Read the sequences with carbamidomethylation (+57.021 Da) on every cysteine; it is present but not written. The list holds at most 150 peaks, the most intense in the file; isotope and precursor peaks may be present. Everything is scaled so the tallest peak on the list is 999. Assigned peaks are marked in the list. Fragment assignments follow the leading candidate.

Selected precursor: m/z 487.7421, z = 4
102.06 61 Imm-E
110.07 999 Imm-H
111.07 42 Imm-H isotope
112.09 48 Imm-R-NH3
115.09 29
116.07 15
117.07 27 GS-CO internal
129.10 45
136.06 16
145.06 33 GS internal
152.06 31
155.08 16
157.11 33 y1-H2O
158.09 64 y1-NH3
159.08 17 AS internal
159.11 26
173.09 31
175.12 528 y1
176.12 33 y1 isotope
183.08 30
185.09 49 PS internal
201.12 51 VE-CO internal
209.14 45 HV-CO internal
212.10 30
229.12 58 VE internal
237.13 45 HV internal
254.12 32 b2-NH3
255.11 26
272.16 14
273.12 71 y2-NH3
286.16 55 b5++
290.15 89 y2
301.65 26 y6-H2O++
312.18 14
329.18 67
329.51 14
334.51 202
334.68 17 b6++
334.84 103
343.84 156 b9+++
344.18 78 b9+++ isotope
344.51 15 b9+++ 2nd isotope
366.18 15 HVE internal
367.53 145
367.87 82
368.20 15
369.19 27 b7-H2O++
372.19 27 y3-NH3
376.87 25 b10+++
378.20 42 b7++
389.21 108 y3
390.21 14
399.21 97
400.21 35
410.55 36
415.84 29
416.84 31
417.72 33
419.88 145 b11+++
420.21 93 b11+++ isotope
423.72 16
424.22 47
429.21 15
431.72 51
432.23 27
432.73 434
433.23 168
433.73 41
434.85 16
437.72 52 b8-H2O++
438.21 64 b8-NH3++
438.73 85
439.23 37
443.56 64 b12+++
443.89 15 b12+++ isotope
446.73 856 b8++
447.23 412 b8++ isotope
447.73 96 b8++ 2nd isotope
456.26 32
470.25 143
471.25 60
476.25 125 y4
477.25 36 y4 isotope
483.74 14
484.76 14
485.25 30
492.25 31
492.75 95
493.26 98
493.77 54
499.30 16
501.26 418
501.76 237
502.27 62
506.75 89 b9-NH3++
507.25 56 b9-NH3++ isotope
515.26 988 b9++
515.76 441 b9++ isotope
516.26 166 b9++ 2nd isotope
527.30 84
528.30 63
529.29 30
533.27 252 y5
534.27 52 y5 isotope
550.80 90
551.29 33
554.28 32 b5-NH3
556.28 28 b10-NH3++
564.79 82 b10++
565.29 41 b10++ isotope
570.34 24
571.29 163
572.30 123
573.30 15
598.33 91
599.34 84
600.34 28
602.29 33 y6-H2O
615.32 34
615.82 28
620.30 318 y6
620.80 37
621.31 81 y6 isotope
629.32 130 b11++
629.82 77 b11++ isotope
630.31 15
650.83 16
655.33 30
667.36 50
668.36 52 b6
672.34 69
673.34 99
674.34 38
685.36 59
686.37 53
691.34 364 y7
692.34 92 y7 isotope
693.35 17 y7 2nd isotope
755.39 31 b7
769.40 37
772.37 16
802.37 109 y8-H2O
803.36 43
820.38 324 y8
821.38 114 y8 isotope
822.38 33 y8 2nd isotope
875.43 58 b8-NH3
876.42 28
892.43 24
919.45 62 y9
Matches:
* NRGSRPSHHVEASGSVDR 99%
Modifications: none | Theoretical neutral mass: 1946.9419 Da | Explained intensity: 64% | Precursor neutral mass: 1946.939 Da | Stretches of unproven order: N1-R5

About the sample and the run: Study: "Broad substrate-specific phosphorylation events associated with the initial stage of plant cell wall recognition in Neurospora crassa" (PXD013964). The sample comes from Neurospora crassa. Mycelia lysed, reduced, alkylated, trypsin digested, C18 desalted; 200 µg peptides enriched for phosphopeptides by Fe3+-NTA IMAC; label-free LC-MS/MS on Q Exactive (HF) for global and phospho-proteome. Conditions of this sample: strain: FGSC 2489; genotype: wild type; medium: Vogel's salts, pre-grown on 2% sucrose; treatment: D-xylose; dose: 2 mM; time: 2 minute. For digestion, trypsin was used.